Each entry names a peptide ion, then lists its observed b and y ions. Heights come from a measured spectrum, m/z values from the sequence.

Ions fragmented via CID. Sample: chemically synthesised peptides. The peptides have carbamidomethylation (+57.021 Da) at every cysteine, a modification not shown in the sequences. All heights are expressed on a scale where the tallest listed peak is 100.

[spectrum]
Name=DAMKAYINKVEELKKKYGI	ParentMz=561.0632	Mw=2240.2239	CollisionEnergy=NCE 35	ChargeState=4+
   Ion m/z         RA annotation
================================
   187.071          6         b2
   189.123          2         y2
   203.464          1       y5^3
   246.162          1       y6^3
   259.126          2       b5^2
   283.857          1       y7^3
   304.692          3       y5^2
   318.112          3         b3
   340.657          2       b6^2
   352.187          2         y3
   368.739         10       y6^2
   397.199          2       b7^2
   402.908          2      y10^3
   425.281         67       y7^2
   445.606          5      y11^3
   446.207         10         b4
   480.282         10         y4
   483.621         14      y12^3
   489.803         18       y8^2
   502.594          9      b13^3
   517.244         41         b5
   518.268         23       b9^2
   521.315         14      y13^3
   545.292         37      b14^3
   554.324          9       y9^2
   567.802          2      b10^2
   599.349         47      y15^3
   603.858         69      y10^2
   608.377         30         y5
   630.689         15      b16^3
   632.324          8      b11^2
   667.906         35      y11^2
   680.307         36         b6
   685.043         11      b17^3
   685.727        100      y17^3
   696.845         16      b12^2
   709.406          6      y18^3
   724.927         63      y12^2
   736.472         10         y6
   753.387          5      b13^2
   781.469         11      y13^2
   793.391         13         b7
   817.435          3      b14^2
   849.556         32         y7
   863.001         12      y14^2
   881.482          1      b15^2
   898.519         20      y15^2
   907.434          4         b8
   945.529          2      b16^2
   962.567          2      y16^2
   978.598          1         y8
  1035.529          1         b9
  1063.606          1      y18^2
  1107.641          2         y9
  1134.598          1        b10
  1206.709          1        y10
  1263.640          1        b11
  1505.767          1        b13

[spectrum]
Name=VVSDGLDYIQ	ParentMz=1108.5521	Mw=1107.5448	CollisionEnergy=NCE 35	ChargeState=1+
   Ion m/z         RA annotation
================================
   401.203          3         b4
   423.224          1         y3
   458.225          1         b5
   538.251          2         y4
   571.309          3         b6
   651.335          7         y5
   686.336         13         b7
   708.356          5         y6
   823.383         18         y7
   849.399         40         b8
   910.415         61         y8
   962.483        100         b9
  1009.484          2         y9

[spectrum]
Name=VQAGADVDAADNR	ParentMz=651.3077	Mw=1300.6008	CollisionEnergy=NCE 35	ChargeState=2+
   Ion m/z         RA annotation
================================
   228.134         21         b2
   289.162         14         y2
   299.171         14         b3
   331.149          1       y6^2
   356.193          2         b4
   404.189         10         y3
   427.230          7         b5
   438.196          1       y8^2
   473.715          1       y9^2
   475.226         12         y4
   502.226          1      y10^2
   537.744          8      y11^2
   542.257         10         b6
   546.263         17         y5
   601.773         12      y12^2
   641.325         10         b7
   661.290         38         y6
   756.352          8         b8
   760.358         22         y7
   827.389          5         b9
   875.385         36         y8
   898.427          6        b10
   946.422         10         y9
  1003.444         36        y10
  1013.453         10        b11
  1074.481        100        y11
  1127.496          1        b12
  1202.540          1        y12

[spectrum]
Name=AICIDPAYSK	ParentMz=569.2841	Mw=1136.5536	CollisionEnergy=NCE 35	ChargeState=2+
   Ion m/z         RA annotation
================================
   185.128          3         b2
   234.145          2         y2
   283.153          1       y5^2
   340.666          1       y6^2
   345.159         18         b3
   397.208          2         y3
   458.243          6         b4
   468.245          2         y4
   477.223        100       y8^2
   533.766          3       y9^2
   565.298          1         y5
   670.323          1         b6
   680.325         22         y6
   741.360          1         b7
   793.409         28         y7
   904.423          5         b8
   953.440         34         y8
   991.455          1         b9
  1066.524          1         y9

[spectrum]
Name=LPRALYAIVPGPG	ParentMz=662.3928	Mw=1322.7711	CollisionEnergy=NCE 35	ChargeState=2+
   Ion m/z         RA annotation
================================
   211.144          1         b2
   230.114          3         y3
   327.166         49         y4
   357.719          1       b6^2
   367.245          1         b3
   393.237          1       b7^2
   426.235         11         y5
   438.282          1         b4
   449.779          1       b8^2
   499.313          1       b9^2
   539.319          1         y6
   547.840          1      b10^2
   551.366          1         b5
   557.324          1      y11^2
   576.350          1      b11^2
   605.851          1      y12^2
   610.356          1         y7
   624.877          1      b12^2
   714.430          1         b6
   773.419          1         y8
   785.467          2         b7
   886.503          1         y9
   898.551         14         b8
   957.540          1        y10
   997.619        100         b9
  1094.672          1        b10
  1113.641          1        y11
  1151.693          3        b11

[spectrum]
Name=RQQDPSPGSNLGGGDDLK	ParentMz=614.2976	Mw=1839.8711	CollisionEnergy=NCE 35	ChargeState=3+
   Ion m/z         RA annotation
================================
   207.116          1       b3^2
   260.197          5         y2
   264.630          1       b4^2
   274.140          1       y5^2
   285.167          1         b2
   313.156          1       b5^2
   331.161          1       y7^2
   356.672          6       b6^2
   375.224          2         y3
   387.703          2       y8^2
   405.199          1       b7^2
   413.226          2         b3
   433.709          2       b8^2
   444.725          2       y9^2
   477.225          8       b9^2
   488.241          3      y10^2
   490.251          2         y4
   516.751          2      y11^2
   528.253         17         b4
   534.247         15      b10^2
   547.272          6         y5
   565.278         67      y12^2
   590.789         90      b11^2
   604.294         17         y6
   608.794          1      y13^2
   619.300          1      b12^2
   625.305          1         b5
   647.810          7      b13^2
   657.320         12      y14^2
   661.315        100         y7
   676.321          2      b14^2
   712.337         62         b6
   714.834          4      y15^2
   733.835          1      b15^2
   774.399         13         y8
   778.863          1      y16^2
   791.348          9      b16^2
   809.390          1         b7
   847.890         11      b17^2
   866.411          2         b8
   888.442          5         y9
   953.444          2         b9
   975.474          1        y10
  1032.496          2        y11
  1067.486          1        b10
  1129.548          6        y12
  1180.571          1        b11
  1216.580          1        y13
  1313.633          1        y14

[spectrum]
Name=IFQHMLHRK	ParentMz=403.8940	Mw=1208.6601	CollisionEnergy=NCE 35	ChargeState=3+
   Ion m/z         RA annotation
================================
   147.113          1         y1
   152.111          1       y2^2
   220.640          1       y3^2
   261.160          6         b2
   263.642          1       b4^2
   277.182          1       y4^2
   303.214          1         y2
   329.163          1       b5^2
   342.702          3       y5^2
   389.218          1         b3
   411.232          5       y6^2
   440.273          3         y3
   454.234          1       b7^2
   475.261         32       y7^2
   526.277          1         b4
   532.285          1       b8^2
   548.795        100       y8^2
   553.357          2         y4
   657.318          1         b5
   684.397          1         y5
   770.402          1         b6
   821.456          1         y6
   907.461          1         b7

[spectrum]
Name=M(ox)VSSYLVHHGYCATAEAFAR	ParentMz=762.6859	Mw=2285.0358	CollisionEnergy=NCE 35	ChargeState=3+
   Ion m/z         RA annotation
================================
   246.156          1         y2
   247.111          3         b2
   297.156          1       y5^2
   334.143          1         b3
   383.198          5       y7^2
   393.224          1         y3
   421.175          1         b4
   464.262          4         y4
   467.229          1       b8^2
   535.758          3       b9^2
   564.269          1      b10^2
   580.264          2      y10^2
   584.238          3         b5
   593.304          3         y5
   645.800          5      b11^2
   664.341          5         y6
   677.304         14      y12^2
   697.323          4         b6
   745.833         19      y13^2
   765.389          2         y7
   795.368         11      y14^2
   796.391          6         b7
   811.858          2      b14^2
   836.426         10         y8
   851.910         12      y15^2
   911.898          3      b16^2
   933.441         14      y16^2
   933.450         14         b8
   947.417          2      b17^2
   976.957         29      y17^2
   996.457          7         y9
  1020.473        100      y18^2
  1020.951        100      b18^2
  1070.007          5      y19^2
  1070.509          4         b9
  1127.530          1        b10
  1159.520          2        y10
  1216.542          4        y11
  1290.594          1        b11
  1353.600          1        y12
  1490.659          1        y13

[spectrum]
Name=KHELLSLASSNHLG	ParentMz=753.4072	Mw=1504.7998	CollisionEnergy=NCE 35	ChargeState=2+
   Ion m/z         RA annotation
================================
   266.161          3         b2
   326.182          3         y3
   343.167          1       y7^2
   395.204          1         b3
   411.248          1       b7^2
   440.225          1         y4
   443.225          1       y9^2
   490.282          4       b9^2
   499.767          1      y10^2
   508.288          3         b4
   527.257          4         y5
   556.309          1      y11^2
   614.289         14         y6
   620.830          2      y12^2
   621.372         11         b5
   659.349         33      b12^2
   685.326         14         y7
   689.360        100      y13^2
   708.404         10         b6
   715.891         82      b13^2

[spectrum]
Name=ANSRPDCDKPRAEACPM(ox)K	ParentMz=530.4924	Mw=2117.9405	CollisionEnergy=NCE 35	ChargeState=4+
   Ion m/z         RA annotation
================================
   186.087          7         b2
   196.104          1       y3^2
   215.114          1       b4^2
   273.119          1         b3
   276.119          1       y4^2
   294.148          1         y2
   321.154          1       b6^2
   348.822          1       b9^3
   359.172          1       y9^3
   376.159          1       y6^2
   381.173          3      b10^3
   391.201         10         y3
   401.871          6      y10^3
   411.678          1       y7^2
   429.220          5         b4
   433.207          4      b11^3
   440.213          4      y11^3
   458.683          3       b8^2
   489.728          2       y8^2
   493.556        100      y12^3
   499.900         21      b13^3
   523.579          6      b14^3
   526.273          1         b5
   538.255         31       y9^2
   551.232          2         y4
   564.250         13      y14^3
   571.256         19      b10^2
   576.923         23      b15^3
   602.302         19      y10^2
   609.274          6      b16^3
   616.283         12      y15^3
   622.269          6         y5
   641.300         34         b6
   649.307          4      b11^2
   658.286          7      b17^3
   659.816         14      y11^2
   739.831          9      y12^2
   749.347          3      b13^2
   751.311          1         y6
   784.865          5      b14^2
   801.331          2         b7
   822.348          1         y7
   845.871          6      y14^2
   864.881         13      b15^2
   913.407          1      b16^2
   916.358         14         b8
   967.438          1      y16^2
   978.450          1         y8
  1024.459          1      y17^2
  1044.453          1         b9
  1203.597          1        y10

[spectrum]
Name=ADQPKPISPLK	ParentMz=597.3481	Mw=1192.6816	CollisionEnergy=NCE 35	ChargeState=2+
   Ion m/z         RA annotation
================================
   187.071          3         b2
   260.197          2         y2
   315.130          8         b3
   327.713          1       y6^2
   357.250         22         y3
   391.760          2       y7^2
   412.183          2         b4
   419.227          1       b8^2
   440.287          6       y8^2
   444.282         14         y4
   467.753          2       b9^2
   504.316         17       y9^2
   524.295          4      b10^2
   540.278          2         b5
   557.366          1         y5
   561.830         10      y10^2
   637.330          1         b6
   654.419         51         y6
   750.414          8         b7
   782.513          8         y7
   837.446         19         b8
   879.566        100         y8
   934.499          2         b9
  1007.625          1         y9
  1047.583         20        b10

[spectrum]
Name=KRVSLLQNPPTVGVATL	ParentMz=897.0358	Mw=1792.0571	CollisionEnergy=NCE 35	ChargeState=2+
   Ion m/z         RA annotation
================================
   285.203          1         b2
   304.187          1         y3
   384.272          1         b3
   403.255          1         y4
   460.277          2         y5
   470.290          1       b8^2
   471.304          1         b4
   518.817          1       b9^2
   559.345          3         y6
   567.343          1      b10^2
   584.388          6         b5
   617.867          1      b11^2
   660.393          2         y7
   667.401         19      b12^2
   695.912          7      b13^2
   697.472         15         b6
   745.446         74      b14^2
   757.445          6         y8
   780.965         93      b15^2
   825.531         26         b7
   831.489         84      b16^2
   832.988          5      y16^2
   854.498         92         y9
   939.573        100         b8
   968.541          9        y10
  1036.626         11         b9
  1096.600          4        y11
  1133.679          2        b10
  1209.684          3        y12
  1234.727          7        b11
  1322.768          1        y13
  1333.795         22        b12
  1390.817          2        b13
  1409.800          1        y14
  1489.885          4        b14
  1508.868          1        y15
  1560.922          1        b15
  1661.970          1        b16
  1664.969          1        y16